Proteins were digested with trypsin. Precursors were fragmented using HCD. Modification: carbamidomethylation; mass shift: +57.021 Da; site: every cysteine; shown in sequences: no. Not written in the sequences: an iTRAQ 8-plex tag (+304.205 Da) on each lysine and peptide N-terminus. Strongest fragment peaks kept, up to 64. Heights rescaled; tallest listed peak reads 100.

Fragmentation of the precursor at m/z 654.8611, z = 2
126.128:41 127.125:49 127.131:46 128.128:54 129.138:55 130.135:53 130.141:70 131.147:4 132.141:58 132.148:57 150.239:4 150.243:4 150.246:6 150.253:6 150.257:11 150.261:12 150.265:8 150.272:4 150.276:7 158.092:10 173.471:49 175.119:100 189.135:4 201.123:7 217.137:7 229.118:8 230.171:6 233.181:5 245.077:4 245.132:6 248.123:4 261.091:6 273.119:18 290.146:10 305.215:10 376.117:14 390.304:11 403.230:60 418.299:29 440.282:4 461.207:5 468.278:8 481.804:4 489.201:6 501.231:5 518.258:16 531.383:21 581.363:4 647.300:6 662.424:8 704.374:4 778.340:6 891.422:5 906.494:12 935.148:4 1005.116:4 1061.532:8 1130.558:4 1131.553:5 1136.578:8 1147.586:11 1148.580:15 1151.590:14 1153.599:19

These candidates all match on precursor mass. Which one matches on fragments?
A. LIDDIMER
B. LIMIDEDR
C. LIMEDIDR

Best fit: C

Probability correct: 99%
Identified fragments: 175.119 is y1 | 403.230 is y3 | 418.299 is b1 | 531.383 is b2 | 273.119 is y2-NH3 | 518.258 is y4 | 376.117 is MED internal | 906.494 is b5 | 390.304 is a1 | 158.092 is y1-NH3 | 305.215 is whole tag | 290.146 is y2 | 662.424 is b3 | 489.201 is IMED internal | 778.340 is y6 | 647.300 is y5 | 501.231 is y4-NH3 | 891.422 is y7